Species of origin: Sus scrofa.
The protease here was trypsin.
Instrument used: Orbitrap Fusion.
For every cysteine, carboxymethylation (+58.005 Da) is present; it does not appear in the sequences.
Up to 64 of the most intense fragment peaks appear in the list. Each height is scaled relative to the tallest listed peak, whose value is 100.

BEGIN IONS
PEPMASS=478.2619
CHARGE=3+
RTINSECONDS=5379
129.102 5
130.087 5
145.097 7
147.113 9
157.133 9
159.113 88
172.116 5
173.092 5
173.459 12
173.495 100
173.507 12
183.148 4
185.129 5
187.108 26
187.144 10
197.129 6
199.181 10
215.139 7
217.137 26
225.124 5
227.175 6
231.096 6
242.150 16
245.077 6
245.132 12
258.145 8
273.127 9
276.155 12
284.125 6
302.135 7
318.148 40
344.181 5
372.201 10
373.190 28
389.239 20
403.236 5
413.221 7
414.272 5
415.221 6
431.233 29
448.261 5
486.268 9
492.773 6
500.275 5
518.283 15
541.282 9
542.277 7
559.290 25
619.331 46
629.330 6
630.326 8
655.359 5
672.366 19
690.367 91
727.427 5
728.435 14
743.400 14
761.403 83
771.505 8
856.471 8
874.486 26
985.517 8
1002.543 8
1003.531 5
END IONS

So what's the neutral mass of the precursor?
By the relation M = (m/z − 1.00728) × 3, M is 1431.764 Da.

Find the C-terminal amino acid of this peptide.
K, that is, lysine.

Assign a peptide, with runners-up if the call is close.
1. SVMLQIAATELEK [very high, 99%]

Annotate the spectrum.
y1 = 147.113, y2 = 276.155, y3 = 389.239, y4 = 518.283, y5 = 619.331, y6 = 690.367, y7 = 761.403, y8 = 874.486, y9 = 1002.543, b2 = 187.108, b3 = 318.148, b4 = 431.233, b5 = 559.290, y1-H2O = 129.102, y1-NH3 = 130.087, y2-H2O = 258.145, y4-H2O = 500.275, y7-H2O^2+ = 372.201, y8-H2O = 856.471, y9-NH3 = 985.517, y9-H2O^2+ = 492.773, b4-H2O = 413.221, b5-H2O = 541.282, a2 = 159.113, a4 = 403.236, int AT-CO = 145.097, int IA-CO = 157.133, int AT = 173.092, int IA = 185.129, int ML-CO = 217.137, int TE = 231.096, int LQ = 242.150, int ML = 245.132, int ATE-H2O = 284.125, int ATE = 302.135, int TEL = 344.181, int MLQ = 373.190, int ATEL = 415.221

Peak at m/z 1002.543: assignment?
m/z: 1002.543 | Ion: y9 | Description: the last 9 residues (QIAATELEK), charge 1+

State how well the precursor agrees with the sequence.
The computed m/z is 478.2620; the error is therefore -0.3 ppm.

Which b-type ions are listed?
b2, b3, b4 and b5.

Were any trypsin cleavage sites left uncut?
No site was missed.